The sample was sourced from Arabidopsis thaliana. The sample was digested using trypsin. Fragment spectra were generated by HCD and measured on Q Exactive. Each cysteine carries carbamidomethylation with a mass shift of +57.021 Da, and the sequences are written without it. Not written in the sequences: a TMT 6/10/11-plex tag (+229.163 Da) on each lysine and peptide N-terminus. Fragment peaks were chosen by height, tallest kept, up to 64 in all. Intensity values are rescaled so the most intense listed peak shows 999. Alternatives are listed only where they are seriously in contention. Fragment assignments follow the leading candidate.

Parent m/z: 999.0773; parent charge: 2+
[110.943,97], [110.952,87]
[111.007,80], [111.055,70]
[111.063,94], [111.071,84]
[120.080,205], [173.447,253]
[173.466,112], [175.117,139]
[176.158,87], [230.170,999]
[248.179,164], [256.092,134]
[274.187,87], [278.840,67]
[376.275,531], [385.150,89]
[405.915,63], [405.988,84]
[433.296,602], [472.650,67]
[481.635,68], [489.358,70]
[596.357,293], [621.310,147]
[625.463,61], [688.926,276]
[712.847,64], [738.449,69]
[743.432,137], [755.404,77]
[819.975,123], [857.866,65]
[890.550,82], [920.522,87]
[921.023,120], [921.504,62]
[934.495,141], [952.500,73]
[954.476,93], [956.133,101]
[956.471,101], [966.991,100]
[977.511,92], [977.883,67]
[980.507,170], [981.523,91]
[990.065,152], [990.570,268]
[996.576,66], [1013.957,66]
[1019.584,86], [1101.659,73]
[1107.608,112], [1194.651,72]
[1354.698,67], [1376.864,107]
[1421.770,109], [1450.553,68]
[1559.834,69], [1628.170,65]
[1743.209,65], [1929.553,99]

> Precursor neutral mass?
Evaluating 2 × (m/z − 1.00728) gives 1996.140 Da.

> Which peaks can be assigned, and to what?
y1 +K = 376.275, y2 +L = 489.358, y6 = 890.550, y7 +E = 1019.584, y8 +K = 1376.864, y8^2+ = 688.926, y10^2+ +FD = 819.975, b3 +EFD = 621.310, b5 +KE = 1107.608, b6 +S = 1194.651, b8 +IN = 1421.770, prec-18^2+ = 990.065, prec-17^2+ = 990.570, immonium F = 120.080, whole tag = 230.170

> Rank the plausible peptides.
1) EFDKESINSLK | 0.99